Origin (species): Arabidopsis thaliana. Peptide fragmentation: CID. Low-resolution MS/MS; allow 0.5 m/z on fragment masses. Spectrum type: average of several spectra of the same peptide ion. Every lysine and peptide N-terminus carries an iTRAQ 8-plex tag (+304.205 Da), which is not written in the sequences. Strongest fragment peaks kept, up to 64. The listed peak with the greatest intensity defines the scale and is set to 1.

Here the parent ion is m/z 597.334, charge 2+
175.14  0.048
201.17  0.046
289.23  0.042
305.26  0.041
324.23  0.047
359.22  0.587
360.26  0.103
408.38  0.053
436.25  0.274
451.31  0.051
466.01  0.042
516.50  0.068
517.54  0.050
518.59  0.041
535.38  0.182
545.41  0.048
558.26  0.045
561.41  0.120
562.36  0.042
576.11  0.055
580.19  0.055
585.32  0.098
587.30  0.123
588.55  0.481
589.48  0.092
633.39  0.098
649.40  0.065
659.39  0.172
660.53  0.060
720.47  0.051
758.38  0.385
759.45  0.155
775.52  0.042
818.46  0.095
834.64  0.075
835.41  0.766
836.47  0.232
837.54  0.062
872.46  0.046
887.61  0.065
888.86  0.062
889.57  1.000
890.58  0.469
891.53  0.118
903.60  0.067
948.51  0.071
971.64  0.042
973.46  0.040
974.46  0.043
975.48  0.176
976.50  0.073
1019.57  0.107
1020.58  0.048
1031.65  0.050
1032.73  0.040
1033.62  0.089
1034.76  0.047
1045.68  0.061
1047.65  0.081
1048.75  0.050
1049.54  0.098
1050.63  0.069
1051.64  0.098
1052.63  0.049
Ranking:
* MVNADLAR | confident
PTMs: only the fixed ones
Elemental formula: C43[13C]7H88N15[15N]O15S
Theoretical neutral mass: 1192.6541 Da
Matched intensity: 48%
Cleavages seen: 7 of 7
Fragment ions:
175.14  0.048 <y1>
201.17  0.046 <?>
289.23  0.042 <?>
305.26  0.041 <?>
324.23  0.047 <?>
359.22  0.587 <y3>
360.26  0.103 <y3 iso1>
408.38  0.053 <a1>
436.25  0.274 <b1>
451.31  0.051 <?>
466.01  0.042 <?>
516.50  0.068 <?>
517.54  0.050 <?>
518.59  0.041 <?>
535.38  0.182 <b2>
545.41  0.048 <y5>
558.26  0.045 <?>
561.41  0.120 <?>
562.36  0.042 <?>
576.11  0.055 <?>
580.19  0.055 <?>
585.32  0.098 <?>
587.30  0.123 <?>
588.55  0.481 <precursor-H2O^2>
589.48  0.092 <?>
633.39  0.098 <?>
649.40  0.065 <b3>
659.39  0.172 <y6>
660.53  0.060 <y6 iso1>
720.47  0.051 <b4>
758.38  0.385 <y7>
759.45  0.155 <y7 iso1>
775.52  0.042 <?>
818.46  0.095 <b5-NH3>
834.64  0.075 <?>
835.41  0.766 <b5>
836.47  0.232 <b5 iso1>
837.54  0.062 <?>
872.46  0.046 <?>
887.61  0.065 <?>
888.86  0.062 <?>
889.57  1.000 <?>
890.58  0.469 <?>
891.53  0.118 <?>
903.60  0.067 <?>
948.51  0.071 <b6>
971.64  0.042 <?>
973.46  0.040 <?>
974.46  0.043 <?>
975.48  0.176 <?>
976.50  0.073 <?>
1019.57  0.107 <b7>
1020.58  0.048 <b7 iso1>
1031.65  0.050 <?>
1032.73  0.040 <?>
1033.62  0.089 <?>
1034.76  0.047 <?>
1045.68  0.061 <?>
1047.65  0.081 <?>
1048.75  0.050 <?>
1049.54  0.098 <?>
1050.63  0.069 <?>
1051.64  0.098 <?>
1052.63  0.049 <?>